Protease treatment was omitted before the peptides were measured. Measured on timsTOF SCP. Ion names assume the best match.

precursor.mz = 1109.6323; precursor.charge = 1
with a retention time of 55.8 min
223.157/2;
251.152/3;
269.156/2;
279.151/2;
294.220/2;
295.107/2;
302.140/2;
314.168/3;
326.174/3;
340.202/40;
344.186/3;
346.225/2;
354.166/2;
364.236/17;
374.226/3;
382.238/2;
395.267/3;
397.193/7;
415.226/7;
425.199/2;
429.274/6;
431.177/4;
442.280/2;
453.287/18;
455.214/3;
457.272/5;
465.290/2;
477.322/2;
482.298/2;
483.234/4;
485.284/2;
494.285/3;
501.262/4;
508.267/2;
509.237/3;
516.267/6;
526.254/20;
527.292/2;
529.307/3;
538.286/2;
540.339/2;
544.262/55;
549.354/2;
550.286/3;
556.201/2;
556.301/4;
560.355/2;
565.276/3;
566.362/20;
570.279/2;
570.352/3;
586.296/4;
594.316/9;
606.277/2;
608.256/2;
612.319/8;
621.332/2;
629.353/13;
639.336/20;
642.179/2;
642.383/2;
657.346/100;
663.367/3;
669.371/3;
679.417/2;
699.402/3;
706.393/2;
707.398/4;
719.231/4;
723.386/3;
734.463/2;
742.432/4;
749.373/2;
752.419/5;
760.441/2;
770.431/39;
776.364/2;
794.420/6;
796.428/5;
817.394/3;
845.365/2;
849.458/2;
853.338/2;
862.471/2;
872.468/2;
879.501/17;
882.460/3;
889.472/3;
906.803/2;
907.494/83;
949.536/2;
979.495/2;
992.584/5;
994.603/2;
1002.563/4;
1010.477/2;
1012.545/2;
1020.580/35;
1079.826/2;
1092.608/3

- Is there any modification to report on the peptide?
  None.

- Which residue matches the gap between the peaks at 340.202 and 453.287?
  Subtraction gives 113.085, which matches the residue mass of leucine or isoleucine (L/I) (113.084).

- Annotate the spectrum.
  y3 = 340.202, y4 = 453.287, y5 = 566.362, y7 = 796.428, b3 = 314.168, b4 = 415.226, b5 = 544.262, b6 = 657.346, b7 = 770.431, b8 = 907.494, b9 = 1020.580, b5-H2O = 526.254, b6-H2O = 639.336, b7-H2O = 752.419, b8-H2O = 889.472, b9-H2O = 1002.563, a5 = 516.267, a6 = 629.353, a7 = 742.432, a8 = 879.501, a9 = 992.584, prec-NH3 = 1092.608, internal-IH-CO = 223.157, internal-IH = 251.152, internal-EIT-H2O = 326.174, internal-EIT = 344.186, internal-LIH = 364.236, internal-ITEL = 457.272, internal-LIHI = 477.322

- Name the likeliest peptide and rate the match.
  AEITELIHIA (prob. 99%)

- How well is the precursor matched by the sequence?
  We calculate m/z 1109.6201, so the error is +11.0 ppm.

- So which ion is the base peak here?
  m/z 657.346 is identified as b6, representing the first 6 residues (AEITEL), charge 1+.

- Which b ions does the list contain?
  b3, b4, b5, b6, b7, b8 and b9.

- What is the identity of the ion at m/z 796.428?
  m/z 796.428 is due to y7, that is, the last 7 residues (TELIHIA), charge 1+.